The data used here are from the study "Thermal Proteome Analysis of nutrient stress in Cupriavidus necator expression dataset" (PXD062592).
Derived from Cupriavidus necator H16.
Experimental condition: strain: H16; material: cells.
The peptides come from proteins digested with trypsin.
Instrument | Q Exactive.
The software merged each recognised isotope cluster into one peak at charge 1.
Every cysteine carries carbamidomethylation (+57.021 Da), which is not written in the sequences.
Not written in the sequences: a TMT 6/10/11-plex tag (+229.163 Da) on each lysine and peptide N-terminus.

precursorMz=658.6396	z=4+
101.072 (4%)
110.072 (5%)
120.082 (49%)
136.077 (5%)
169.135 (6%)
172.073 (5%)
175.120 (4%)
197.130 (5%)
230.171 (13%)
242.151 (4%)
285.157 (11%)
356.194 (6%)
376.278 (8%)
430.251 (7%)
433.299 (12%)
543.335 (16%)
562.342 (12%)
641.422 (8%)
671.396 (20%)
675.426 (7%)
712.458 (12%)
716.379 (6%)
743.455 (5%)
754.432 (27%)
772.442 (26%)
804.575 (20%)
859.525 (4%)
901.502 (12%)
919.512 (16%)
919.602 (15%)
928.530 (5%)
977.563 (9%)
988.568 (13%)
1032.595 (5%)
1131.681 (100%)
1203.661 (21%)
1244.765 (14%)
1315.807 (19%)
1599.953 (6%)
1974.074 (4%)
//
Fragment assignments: y1+ at 376.278, y3+ at 804.575, y4+ at 919.602, y6+ at 1131.681, y7+ at 1244.765, y8+ at 1315.807, y10++ at 743.455, y11+ at 1599.953, b2+ at 430.251, b3+ at 543.335, b4+ at 671.396, b5+ at 772.442, b6+ at 919.512, b7+ at 1032.595, b9+ at 1203.661, b5-H2O+ at 754.432, b6-H2O+ at 901.502, internal-NG at 172.073, internal-LQ at 242.151, internal-ING at 285.157, internal-NGLA at 356.194, immonium Q at 101.072, immonium F at 120.082, cleaved tag at 230.171
Top candidate: EALQTFINGLAIPDDAKK - 0.99
Modified residues: only the fixed ones | Formula: C111[13C]12H202N25[15N]3O34 | Monoisotopic mass: 2630.5252 Da | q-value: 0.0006 | From protein: Adenylosuccinate lyase (purB, Q0K722)